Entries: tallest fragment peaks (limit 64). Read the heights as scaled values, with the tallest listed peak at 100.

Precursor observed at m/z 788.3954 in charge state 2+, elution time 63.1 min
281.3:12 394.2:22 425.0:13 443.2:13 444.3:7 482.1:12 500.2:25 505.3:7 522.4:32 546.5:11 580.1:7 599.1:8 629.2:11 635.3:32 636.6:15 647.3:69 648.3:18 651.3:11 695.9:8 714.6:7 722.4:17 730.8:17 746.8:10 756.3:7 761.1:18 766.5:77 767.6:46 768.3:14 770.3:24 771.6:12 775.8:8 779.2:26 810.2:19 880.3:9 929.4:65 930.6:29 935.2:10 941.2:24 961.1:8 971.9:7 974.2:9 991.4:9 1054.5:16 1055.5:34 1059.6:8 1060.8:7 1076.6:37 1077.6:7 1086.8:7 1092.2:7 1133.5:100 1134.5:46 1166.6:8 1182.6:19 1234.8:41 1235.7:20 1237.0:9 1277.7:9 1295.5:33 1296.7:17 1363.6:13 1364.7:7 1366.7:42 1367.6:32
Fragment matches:
281.3,y3 +AGK[Label:13C(6)]
394.2,y4 +L
522.4,y5 +Q
635.3,y6 +L
766.5,y7 +M
929.4,y8 +Y
1076.6,y9 +F
1133.5,y10 +G
1234.8,y11 +T
1363.6,y12 +E
730.8,y13++ +P
443.2,b4
500.2,b5 +G
647.3,b6 +F
810.2,b7 +Y
941.2,b8 +M
1054.5,b9 +L
1182.6,b10 +Q
1295.5,b11 +L
1366.7,b12 +A
505.3,y5-NH3
1059.6,y9-NH3
425.0,b4-H2O
482.1,b5-H2O
629.2,b6-H2O
1277.7,b11-H2O
779.2,parent-H2O++
648.3,b6 iso1
767.6,y7 iso1
930.6,y8 iso1
1077.6,y9 iso1
1134.5,y10 iso1
1235.7,y11 iso1
1296.7,b11 iso1
1364.7,y12 iso1
1367.6,b12 iso1
Best hit: DPETGFYMLQLAGK[Label:13C(6)]
Conf.: high, 99%
Chemical formula: C65[13C]6H108N16O22S | Calculated mass: 1574.7746 Da | Mass error: +1.0 ppm | Bonds covered: 12 of 13 | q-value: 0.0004 | Source protein: Epiplakin (Eppk1, Q8R0W0) | Taxon: Mus musculus | Order not fixed by the main ion series: G13-K14

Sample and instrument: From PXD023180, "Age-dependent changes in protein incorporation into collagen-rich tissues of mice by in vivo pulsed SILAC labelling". The sample comes from Mus musculus. Enzyme: trypsin. MS2 fragmentation method: CID. Expect fragment mass errors of up to 0.5 m/z.